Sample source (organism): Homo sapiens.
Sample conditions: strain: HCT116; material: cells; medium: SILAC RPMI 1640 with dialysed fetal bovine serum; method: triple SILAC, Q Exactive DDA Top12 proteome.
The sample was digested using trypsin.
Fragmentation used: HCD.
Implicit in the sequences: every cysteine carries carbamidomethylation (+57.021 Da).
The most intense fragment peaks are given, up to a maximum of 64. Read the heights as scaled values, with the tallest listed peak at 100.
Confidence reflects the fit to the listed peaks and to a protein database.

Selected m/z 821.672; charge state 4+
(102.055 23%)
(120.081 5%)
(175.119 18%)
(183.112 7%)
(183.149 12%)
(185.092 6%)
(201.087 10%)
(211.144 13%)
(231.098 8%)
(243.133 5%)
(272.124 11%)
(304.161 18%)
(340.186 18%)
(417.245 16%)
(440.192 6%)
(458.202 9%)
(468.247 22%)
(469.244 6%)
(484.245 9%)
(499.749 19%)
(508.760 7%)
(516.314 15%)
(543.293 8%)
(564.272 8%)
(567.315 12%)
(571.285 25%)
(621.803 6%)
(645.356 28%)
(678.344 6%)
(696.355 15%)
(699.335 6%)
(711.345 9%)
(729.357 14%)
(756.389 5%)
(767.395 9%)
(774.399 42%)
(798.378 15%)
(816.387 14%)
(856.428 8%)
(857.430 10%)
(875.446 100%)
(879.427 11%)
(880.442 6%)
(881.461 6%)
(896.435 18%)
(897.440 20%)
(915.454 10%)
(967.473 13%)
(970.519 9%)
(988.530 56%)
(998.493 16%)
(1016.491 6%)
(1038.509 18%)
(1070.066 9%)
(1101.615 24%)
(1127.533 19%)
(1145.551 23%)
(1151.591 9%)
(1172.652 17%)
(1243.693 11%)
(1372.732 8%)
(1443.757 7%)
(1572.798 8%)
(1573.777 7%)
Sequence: SPSWISASVTEPLEQVEAEAALLTEEVLER (prob. 0.98)
Modifications: none | Theoretical neutral mass: 3282.6507 Da | Bond coverage: 22 of 29 | Protein: A-kinase anchor protein 12 (AKAP12, Q02952) | Residues: 910-939 | Organism: Homo sapiens | Neutral mass: 3282.659 Da
Annotated peaks: 102.055 = E immonium; 175.119 = y1; 183.149 = internal PL-CO; 185.092 = b2; 201.087 = internal EA; 211.144 = internal PL; 231.098 = internal TE; 243.133 = internal LE; 272.124 = b3; 304.161 = y2; 340.186 = internal EPL; 417.245 = y3; 440.192 = b4-H2O; 458.202 = b4; 468.247 = internal PLEQ; 516.314 = y4; 543.293 = a5; 567.315 = internal PLEQV; 571.285 = b5; 645.356 = y5; 696.355 = internal PLEQVE; 711.345 = b7-H2O; 729.357 = b7; 756.389 = y6-H2O; 774.399 = y6; 798.378 = b8-H2O; 816.387 = b8; 857.430 = y7-H2O; 875.446 = y7; 897.440 = b9-H2O; 915.454 = b9; 970.519 = y8-H2O; 988.530 = y8; 998.493 = b10-H2O; 1070.066 = y19 2+; 1101.615 = y9; 1127.533 = b11-H2O; 1145.551 = b11; 1172.652 = y10; 1243.693 = y11; 1372.732 = y12; 1443.757 = y13; 1572.798 = y14